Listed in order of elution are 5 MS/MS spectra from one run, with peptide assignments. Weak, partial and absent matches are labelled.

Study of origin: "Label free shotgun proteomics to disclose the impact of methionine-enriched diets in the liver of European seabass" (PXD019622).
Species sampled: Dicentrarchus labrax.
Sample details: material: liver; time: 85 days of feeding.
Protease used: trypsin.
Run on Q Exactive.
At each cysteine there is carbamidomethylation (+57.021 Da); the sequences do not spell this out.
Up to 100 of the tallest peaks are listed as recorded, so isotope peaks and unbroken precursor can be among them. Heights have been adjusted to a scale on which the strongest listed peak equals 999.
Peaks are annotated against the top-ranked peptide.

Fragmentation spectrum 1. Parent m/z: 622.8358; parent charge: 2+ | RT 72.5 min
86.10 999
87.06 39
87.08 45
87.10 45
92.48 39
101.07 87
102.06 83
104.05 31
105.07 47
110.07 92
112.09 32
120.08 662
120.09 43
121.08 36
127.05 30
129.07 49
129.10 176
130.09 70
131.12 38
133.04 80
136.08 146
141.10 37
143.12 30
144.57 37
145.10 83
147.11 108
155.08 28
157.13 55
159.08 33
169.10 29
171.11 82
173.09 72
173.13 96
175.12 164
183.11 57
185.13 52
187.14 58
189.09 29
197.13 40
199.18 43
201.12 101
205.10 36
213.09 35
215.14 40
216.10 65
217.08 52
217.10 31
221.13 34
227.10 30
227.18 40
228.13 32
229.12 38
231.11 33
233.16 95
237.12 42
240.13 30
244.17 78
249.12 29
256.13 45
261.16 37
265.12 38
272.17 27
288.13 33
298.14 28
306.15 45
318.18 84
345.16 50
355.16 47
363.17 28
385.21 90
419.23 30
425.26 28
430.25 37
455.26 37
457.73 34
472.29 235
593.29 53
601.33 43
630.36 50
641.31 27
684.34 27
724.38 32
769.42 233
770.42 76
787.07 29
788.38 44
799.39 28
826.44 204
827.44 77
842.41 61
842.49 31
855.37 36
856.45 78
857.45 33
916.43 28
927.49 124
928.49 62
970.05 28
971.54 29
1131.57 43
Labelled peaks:
mz,ion
175.12,y1 +R
472.29,y4 +PSL
601.33,y5 +E
769.42,y7 +PA
385.21,y7(2+)
826.44,y8 +G
927.49,y9 +T
1131.57,y11 +GF
171.11,b2 +IG
318.18,b3 +F
419.23,b4 +T
455.26,y4-NH3
143.12,a2
141.10,internal PA-CO
155.08,internal GP
159.08,internal TG
169.10,internal PA
173.13,internal SL-CO
183.11,internal SL-H2O
201.12,internal SL
205.10,internal GF
221.13,internal FT-CO
227.10,internal EP
231.11,internal FT-H2O
249.12,internal FT
256.13,internal TGP
288.13,internal GFT-H2O
298.14,internal PAE
306.15,internal GFT
355.16,internal GPAE
363.17,internal GFTG
86.10,immonium L/I
102.06,immonium E
112.09,immonium R-NH3
120.08,immonium F
87.10,immonium L/I isotope
121.08,immonium F isotope
770.42,y7 isotope
827.44,y8 isotope
928.49,y9 isotope
Peptide call: IGFTGPAEPSLR - very strong

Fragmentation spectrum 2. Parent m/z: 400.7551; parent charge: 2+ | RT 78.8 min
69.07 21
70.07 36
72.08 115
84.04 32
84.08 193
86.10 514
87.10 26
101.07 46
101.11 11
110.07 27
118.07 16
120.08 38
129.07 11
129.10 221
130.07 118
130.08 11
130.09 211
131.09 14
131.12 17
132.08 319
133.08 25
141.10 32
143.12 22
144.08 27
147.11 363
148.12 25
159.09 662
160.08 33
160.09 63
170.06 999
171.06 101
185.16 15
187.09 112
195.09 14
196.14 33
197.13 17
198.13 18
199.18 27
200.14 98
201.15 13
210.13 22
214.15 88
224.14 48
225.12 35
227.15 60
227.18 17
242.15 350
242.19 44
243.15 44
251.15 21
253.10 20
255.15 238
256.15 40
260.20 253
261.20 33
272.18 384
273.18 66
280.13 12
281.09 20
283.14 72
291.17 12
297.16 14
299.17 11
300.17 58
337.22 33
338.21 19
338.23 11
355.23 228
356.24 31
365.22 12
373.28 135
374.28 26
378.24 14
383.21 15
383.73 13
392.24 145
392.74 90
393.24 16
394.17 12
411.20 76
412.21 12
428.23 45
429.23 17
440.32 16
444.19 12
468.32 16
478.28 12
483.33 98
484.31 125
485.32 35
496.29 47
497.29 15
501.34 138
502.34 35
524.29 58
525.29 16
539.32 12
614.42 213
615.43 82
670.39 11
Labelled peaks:
mz,ion
147.11,y1 +K
242.15,b2 +QL
355.23,b3 +L
468.32,b4 +L
129.10,y1-H2O
130.09,y1-NH3
224.14,b2-H2O
225.12,b2-NH3
337.22,b3-H2O
338.21,b3-NH3
101.07,a1
214.15,a2
440.32,a4
299.17,internal LNA
84.04,immonium Q-NH3
84.08,immonium K-NH3
86.10,immonium L/I
101.11,immonium K
87.10,immonium L/I isotope
131.09,y1-NH3 isotope
148.12,y1 isotope
243.15,b2 isotope
338.23,b3-H2O isotope
356.24,b3 isotope
Peptide call: QLLLNAK picked at isotope +1 - very weak; else QLIKNGK - very weak

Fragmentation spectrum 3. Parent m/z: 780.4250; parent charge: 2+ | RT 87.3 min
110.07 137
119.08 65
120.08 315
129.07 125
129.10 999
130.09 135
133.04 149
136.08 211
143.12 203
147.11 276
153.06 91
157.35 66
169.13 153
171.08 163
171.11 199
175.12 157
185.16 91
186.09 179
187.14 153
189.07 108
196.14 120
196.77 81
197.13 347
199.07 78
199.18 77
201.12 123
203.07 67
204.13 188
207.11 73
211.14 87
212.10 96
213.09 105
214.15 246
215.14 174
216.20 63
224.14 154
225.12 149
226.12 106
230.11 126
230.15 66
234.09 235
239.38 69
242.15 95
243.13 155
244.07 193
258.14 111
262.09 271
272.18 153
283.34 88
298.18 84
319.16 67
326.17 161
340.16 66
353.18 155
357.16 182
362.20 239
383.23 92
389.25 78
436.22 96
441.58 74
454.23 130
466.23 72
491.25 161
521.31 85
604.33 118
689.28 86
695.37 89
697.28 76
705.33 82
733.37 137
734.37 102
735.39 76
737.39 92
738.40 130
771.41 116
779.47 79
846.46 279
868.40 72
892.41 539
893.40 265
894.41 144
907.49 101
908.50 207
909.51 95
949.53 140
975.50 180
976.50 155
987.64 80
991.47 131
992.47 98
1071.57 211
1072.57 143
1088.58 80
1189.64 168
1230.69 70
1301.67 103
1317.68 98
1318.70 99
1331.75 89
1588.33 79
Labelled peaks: nothing assigned
Peptide call: no peptide assigned

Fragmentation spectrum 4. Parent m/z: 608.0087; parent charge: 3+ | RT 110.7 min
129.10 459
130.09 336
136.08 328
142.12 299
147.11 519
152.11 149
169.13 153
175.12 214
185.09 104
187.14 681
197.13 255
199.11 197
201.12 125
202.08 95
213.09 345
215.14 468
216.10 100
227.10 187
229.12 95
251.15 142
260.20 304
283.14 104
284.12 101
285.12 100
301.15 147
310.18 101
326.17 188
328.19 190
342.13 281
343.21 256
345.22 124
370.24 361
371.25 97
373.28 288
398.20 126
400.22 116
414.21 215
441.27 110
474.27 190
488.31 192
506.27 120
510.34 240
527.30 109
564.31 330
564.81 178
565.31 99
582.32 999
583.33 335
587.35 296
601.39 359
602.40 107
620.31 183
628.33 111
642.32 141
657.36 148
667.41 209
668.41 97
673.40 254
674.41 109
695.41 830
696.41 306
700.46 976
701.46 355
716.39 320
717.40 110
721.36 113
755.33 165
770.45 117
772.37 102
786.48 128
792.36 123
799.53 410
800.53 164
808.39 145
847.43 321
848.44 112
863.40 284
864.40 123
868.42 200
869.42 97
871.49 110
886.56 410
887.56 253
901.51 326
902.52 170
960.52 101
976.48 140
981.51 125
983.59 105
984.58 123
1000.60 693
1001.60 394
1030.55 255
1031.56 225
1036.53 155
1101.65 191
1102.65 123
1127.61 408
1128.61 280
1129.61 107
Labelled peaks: nothing assigned
Peptide call: unknown
Several fragments fit a peptide of similar m/z: LTNSVVLDILK, 2+, precursor 607.87. Ions: y1 147.11, b2 215.14, y2 260.20, y3 373.28, y4 488.31, y5 601.39, y6 700.46, y7 799.53, y8 886.56, y9 1000.60, y10 1101.65

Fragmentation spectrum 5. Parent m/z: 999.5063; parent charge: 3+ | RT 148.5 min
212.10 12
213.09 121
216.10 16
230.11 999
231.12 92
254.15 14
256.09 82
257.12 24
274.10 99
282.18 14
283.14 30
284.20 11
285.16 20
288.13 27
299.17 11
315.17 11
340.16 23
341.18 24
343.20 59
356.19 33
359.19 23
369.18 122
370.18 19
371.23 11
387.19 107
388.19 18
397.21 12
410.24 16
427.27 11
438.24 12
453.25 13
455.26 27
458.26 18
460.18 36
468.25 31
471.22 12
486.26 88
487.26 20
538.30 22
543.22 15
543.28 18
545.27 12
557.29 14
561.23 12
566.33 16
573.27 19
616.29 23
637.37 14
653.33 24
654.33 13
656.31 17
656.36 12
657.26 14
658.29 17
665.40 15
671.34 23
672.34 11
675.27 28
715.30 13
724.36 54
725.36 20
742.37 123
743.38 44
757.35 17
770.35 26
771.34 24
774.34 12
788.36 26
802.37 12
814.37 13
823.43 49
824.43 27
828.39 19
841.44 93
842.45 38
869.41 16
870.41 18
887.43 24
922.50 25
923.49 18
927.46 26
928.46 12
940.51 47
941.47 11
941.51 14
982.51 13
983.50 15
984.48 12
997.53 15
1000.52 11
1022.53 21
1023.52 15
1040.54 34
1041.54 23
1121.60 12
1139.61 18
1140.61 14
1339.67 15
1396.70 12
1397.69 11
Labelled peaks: nothing assigned
Peptide call: no peptide assigned